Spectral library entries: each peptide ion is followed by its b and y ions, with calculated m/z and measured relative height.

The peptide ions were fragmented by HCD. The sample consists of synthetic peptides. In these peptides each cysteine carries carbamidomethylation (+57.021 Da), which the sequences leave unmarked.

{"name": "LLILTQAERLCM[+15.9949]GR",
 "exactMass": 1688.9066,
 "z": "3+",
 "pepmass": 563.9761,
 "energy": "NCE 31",
 "Mz": [175.119,227.175,232.140,340.259,404.699,469.221,504.739,539.206,568.769,619.292,652.291,675.834,732.377,788.919],
 "rel_int": [3,37,1,7,3,1,4,1,8,40,1,66,100,16],
 "ion": ["y1","b2","y2","b3","y6 2+","y7 2+","y8 2+","y4","y9 2+","y10 2+","y5","y11 2+","y12 2+","y13 2+"]}

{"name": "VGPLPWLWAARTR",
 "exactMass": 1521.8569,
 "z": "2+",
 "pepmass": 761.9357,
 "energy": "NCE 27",
 "Mz": [175.119,254.150,276.167,367.234,578.822,683.891,712.401,760.421,873.505,949.529,1059.585,1156.637,1348.752],
 "rel_int": [38,50,12,16,100,51,48,30,19,11,14,74,15],
 "ion": ["y1","b3","y2","b4","y9 2+","y11 2+","y12 2+","y6","y7","b8","y8","y9","b12"]}

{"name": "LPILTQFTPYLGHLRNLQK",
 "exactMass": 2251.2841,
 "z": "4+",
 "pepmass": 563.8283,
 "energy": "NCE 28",
 "Mz": [147.113,211.144,324.228,437.312,446.926,454.775,480.609,483.286,538.360,539.828,621.359,658.399,666.419,669.886,681.390,713.741,720.410,793.944,813.487,908.497,914.535,965.564],
 "rel_int": [2,3,3,1,23,1,3,3,1,6,7,1,15,100,1,1,7,4,9,1,2,2],
 "ion": ["y1","b2","b3","b4","y11 3+","y7 2+","y12 3+","y8 2+","b5","y9 2+","y10 2+","y5","b6","y11 2+","y17 3+","y18 3+","y12 2+","y13 2+","b7","y15 2+","b8","y8"]}

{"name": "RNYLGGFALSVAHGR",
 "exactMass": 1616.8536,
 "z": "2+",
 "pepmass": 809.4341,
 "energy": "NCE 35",
 "Mz": [175.119,232.140,369.199,479.267,539.305,626.337,722.378,808.410,1071.569,1079.563,1249.669,1347.717,1461.760],
 "rel_int": [100,10,9,29,9,11,8,11,25,9,20,9,17],
 "ion": ["y1","y2","y3","y9 2+","y5","y6","b14 2+","b7","y11","b10","b12","y13","y14"]}

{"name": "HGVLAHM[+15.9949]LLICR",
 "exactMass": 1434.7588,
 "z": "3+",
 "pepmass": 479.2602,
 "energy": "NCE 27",
 "Mz": [175.119,195.088,308.172,335.150,381.689,407.240,411.222,438.231,448.234,478.277,479.752,494.773,515.270,551.315,561.318,571.812,615.336,621.346,649.857,674.402,821.437],
 "rel_int": [10,13,100,10,90,7,8,36,41,72,34,16,11,2,56,9,16,4,44,75,31],
 "ion": ["y1","b2","b6 2+","y2","b7 2+","b4","y6 2+","b8 2+","y3","b5","y7 2+","b9 2+","y8 2+","b10 2+","y4","y9 2+","b6","y10 2+","y11 2+","y5","y6"]}

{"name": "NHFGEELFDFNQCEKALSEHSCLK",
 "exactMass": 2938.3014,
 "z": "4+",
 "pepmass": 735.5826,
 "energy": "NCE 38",
 "Mz": [147.113,252.109,260.197,322.663,399.178,420.228,456.199,507.260,522.761,585.242,586.808,644.318,714.284,731.345,773.361,827.368,852.396,860.393,925.930,973.477,983.443,1044.514,1056.978,1089.464,1172.609,1461.682],
 "rel_int": [20,100,13,6,43,20,13,39,3,32,3,32,95,11,11,43,9,35,5,22,11,22,5,13,7,7],
 "ion": ["y1","b2","y2","y5 2+","b3","y3","b4","y4","y9 2+","b5","y10 2+","y5","b6","y12 2+","y6","b7","y14 2+","y7","y15 2+","y8","y16 2+","y9","y17 2+","b9","y10","y12"]}

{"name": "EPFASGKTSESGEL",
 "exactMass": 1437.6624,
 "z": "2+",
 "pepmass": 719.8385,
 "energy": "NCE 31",
 "Mz": [132.102,227.103,261.145,318.166,374.171,405.198,445.208,532.240,533.257,534.241,561.259,589.262,589.770,654.291,655.317,722.320,850.415,907.437,994.469,1065.506,1178.532,1212.574,1307.575],
 "rel_int": [56,18,16,8,5,11,9,10,5,11,8,38,7,8,16,7,9,59,100,46,5,28,6],
 "ion": ["y1","b2","y2","y3","b3","y4","b4","b5","y11 2+","y5","b11 2+","b6","b12 2+","b13 2+","y13 2+","y7","y8","y9","y10","y11","b12","y12","b13"]}